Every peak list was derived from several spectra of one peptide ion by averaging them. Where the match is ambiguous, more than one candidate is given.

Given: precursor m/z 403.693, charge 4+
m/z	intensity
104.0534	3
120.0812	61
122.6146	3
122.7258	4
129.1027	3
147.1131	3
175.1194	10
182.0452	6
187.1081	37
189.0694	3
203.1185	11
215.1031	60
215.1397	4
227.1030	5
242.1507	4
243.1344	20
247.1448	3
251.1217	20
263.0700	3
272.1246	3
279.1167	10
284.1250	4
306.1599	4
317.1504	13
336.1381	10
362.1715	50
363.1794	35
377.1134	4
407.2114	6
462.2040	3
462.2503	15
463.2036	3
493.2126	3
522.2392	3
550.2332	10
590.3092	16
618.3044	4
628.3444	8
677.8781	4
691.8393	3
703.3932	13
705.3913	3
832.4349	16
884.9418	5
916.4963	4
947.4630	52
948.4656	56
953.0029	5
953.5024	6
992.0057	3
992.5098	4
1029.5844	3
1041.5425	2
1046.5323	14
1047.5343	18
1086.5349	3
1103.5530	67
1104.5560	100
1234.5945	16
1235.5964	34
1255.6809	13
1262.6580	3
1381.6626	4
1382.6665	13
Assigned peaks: 104.0534 M immonium | 120.0812 F immonium | 175.1194 y1 | 187.1081 a2 | 189.0694 internal-GM | 215.1031 b2 | 215.1397 internal-EL-CO | 242.1507 internal-LQ | 243.1344 internal-EL | 247.1448 internal-VF | 272.1246 internal-GVD | 306.1599 y2 | 362.1715 b3 | 363.1794 y3 | 462.2503 y4 | 590.3092 y5 | 703.3932 y6 | 832.4349 y7 | 947.4630 y8 | 948.4656 y8 M+1 | 1046.5323 y9 | 1047.5343 y9 M+1 | 1086.5349 y10-NH3 | 1103.5530 y10
Top hit: DVFM[Oxidation]GVDELQVGMR (99%)
Modified residues: oxidation on M4 | Matched intensity: 61% | Protein: FKBP-type peptidyl-prolyl cis-trans isomerase SlyD (slyD, P0A9K9) | Residues: 82-95 | Species: Escherichia coli | Order not fixed by the main ion series: D1-V2

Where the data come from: The specimen is from Escherichia coli. Spectra were acquired by HCD fragmentation.